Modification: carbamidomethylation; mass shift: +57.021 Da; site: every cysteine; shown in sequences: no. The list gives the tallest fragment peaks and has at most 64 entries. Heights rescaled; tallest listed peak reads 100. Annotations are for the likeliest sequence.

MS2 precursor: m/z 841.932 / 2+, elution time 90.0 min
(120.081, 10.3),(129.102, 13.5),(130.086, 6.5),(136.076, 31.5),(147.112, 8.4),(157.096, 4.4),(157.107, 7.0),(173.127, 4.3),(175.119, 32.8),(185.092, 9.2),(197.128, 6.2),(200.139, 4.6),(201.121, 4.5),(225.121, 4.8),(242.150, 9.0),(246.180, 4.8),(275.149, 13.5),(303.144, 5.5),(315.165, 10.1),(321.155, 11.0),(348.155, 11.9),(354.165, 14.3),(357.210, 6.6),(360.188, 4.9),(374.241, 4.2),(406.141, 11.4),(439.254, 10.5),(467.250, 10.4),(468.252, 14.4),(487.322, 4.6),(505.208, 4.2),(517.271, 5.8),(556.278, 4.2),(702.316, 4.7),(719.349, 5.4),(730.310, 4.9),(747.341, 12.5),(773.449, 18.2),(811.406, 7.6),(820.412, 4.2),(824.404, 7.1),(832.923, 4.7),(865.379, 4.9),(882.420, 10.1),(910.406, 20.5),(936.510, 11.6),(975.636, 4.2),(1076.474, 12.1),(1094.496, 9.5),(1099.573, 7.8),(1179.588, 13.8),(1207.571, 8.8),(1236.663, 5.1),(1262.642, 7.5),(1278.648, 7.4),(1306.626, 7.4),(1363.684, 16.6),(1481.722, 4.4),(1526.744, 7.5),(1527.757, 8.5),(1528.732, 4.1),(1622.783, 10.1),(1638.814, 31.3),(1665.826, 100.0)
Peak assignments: 175.12 (y1); 773.45 (y7); 936.51 (y8); 1099.57 (y9); 1262.64 (y10); 1363.68 (y11); 1526.74 (y12); 747.34 (b5); 910.41 (b6); 1094.50 (b8); 1207.57 (b9); 157.11 (y1-18); 360.19 (y3-17); 303.14 (b2-17); 730.31 (b5-17); 1076.47 (b8-18); 719.35 (a5); 832.92 (precursor-18^2+); 348.16 (int(YPS)); 136.08 (imm Y); 1527.76 (y12 13C)
Best hit: RYTYYYPSIVTTR (confidence 99%)
Molecular formula: C79H115N19O22
Bond coverage: 9 of 12
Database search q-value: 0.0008
Neutral mass: 1681.849 Da
Order taken from the database: P7-S8, V10-T12

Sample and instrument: The sample was prepared from Schistosoma mansoni. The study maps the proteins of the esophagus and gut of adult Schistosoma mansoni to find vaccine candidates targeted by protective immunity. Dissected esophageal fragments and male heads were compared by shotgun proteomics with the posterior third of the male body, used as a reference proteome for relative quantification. The sample: material: male posterior third (back end); time: adult, 45 days after mouse infection; sex: male. The sample was digested using trypsin.